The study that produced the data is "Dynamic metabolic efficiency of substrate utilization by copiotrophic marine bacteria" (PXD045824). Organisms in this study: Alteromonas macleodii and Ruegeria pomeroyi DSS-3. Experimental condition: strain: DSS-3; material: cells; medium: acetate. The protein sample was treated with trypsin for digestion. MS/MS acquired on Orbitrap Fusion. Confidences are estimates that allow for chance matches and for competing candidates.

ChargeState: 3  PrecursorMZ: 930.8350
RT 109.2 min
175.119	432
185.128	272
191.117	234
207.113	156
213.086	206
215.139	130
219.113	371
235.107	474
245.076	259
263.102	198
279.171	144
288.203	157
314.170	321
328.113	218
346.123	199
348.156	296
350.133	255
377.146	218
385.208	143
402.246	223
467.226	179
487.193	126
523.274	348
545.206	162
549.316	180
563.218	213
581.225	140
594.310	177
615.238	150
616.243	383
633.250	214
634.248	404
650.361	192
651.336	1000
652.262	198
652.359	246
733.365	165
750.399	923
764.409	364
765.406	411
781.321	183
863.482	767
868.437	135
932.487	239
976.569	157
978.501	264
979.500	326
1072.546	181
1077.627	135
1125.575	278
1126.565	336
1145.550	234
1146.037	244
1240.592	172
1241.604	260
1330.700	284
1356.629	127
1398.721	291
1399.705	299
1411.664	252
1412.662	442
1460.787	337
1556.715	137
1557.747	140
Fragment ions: 175.12 y1, 523.27 y4, 594.31 y5, 651.34 y6, 750.40 y7, 863.48 y8, 976.57 y9, 1460.79 y15, 1330.70 b12
Candidate sequences:
1. YGIENLANLDKVPASGATLIVGAPNHR (prob. 0.90)
Elemental formula: C123H200N36O38 | Error: +0.3 ppm | Cleavages seen: 8 of 26 | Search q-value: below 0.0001 | Source protein: Cyclase family protein (SPO0761, Q5LVE1) | Location: 233-259 | Protein's organism: Ruegeria pomeroyi | Observed mass: 2789.483 Da
Probably co-isolated: DFGGAGNDFDVNTFNLR (2+), giving 263.10 b2, 288.20 y2, 377.15 b4, 402.25 y3, 549.32 y4, 650.36 y5, 764.41 y6, 978.50 y8, 1125.58 y9, 1240.59 y10, 1411.66 y12